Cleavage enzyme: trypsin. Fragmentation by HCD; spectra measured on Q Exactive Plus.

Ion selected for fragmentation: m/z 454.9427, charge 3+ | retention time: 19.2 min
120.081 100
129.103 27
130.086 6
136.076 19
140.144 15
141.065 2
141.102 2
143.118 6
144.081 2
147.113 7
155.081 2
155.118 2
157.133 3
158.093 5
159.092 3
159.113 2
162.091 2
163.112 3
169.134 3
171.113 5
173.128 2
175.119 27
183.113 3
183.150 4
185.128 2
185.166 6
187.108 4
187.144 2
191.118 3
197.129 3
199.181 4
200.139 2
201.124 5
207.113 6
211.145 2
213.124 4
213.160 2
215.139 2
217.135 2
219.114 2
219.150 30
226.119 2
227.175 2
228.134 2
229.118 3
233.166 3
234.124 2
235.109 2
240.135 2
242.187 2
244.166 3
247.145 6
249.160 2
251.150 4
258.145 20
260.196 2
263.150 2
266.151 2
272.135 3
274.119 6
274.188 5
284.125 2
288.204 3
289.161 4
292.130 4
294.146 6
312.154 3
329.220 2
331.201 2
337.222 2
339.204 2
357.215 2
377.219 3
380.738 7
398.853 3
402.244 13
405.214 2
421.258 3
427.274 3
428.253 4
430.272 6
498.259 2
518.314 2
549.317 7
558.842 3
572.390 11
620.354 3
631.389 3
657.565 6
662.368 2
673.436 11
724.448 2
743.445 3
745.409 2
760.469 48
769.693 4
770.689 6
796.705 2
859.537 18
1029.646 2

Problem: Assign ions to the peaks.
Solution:
ion	m/z
y1 +R	175.12
y2 +V	274.19
y5 +GLK	572.39
y6 +T	673.44
y6²⁺	337.22
y7 +S	760.47
y7²⁺	380.74
y8 +V	859.54
y8²⁺	430.27
y10 +GL	1029.65
y11²⁺ +S	558.84
b2 +VF	247.15
y1-NH3	158.09
y7-NH3	743.45
a2	219.15
internal GL-CO	143.12
internal VS-CO	159.11
internal GL	171.11
internal LV-CO	185.17
internal VS	187.11
internal FS-CO	207.11
internal LV	213.16
internal FS	235.11
internal SGL-H2O	240.14
internal LK	242.19
internal SGL	258.15
internal FSG-H2O	274.12
internal FSG	292.13
internal SGLV	357.22
internal FSGL	405.21
imm. F	120.08

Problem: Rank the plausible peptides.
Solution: VFSGLVSTGLKVR [secure]

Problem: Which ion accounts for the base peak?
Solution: That peak, m/z 120.081, is imm. F: the immonium ion of phenylalanine.

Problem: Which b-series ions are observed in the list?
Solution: b2.

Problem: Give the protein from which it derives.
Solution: Elongation factor 2 (EEF2, P13639), residues 416 to 428.

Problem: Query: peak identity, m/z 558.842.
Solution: The signal at m/z 558.842 corresponds to y11²⁺, namely the last 11 residues (SGLVSTGLKVR), charge 2+.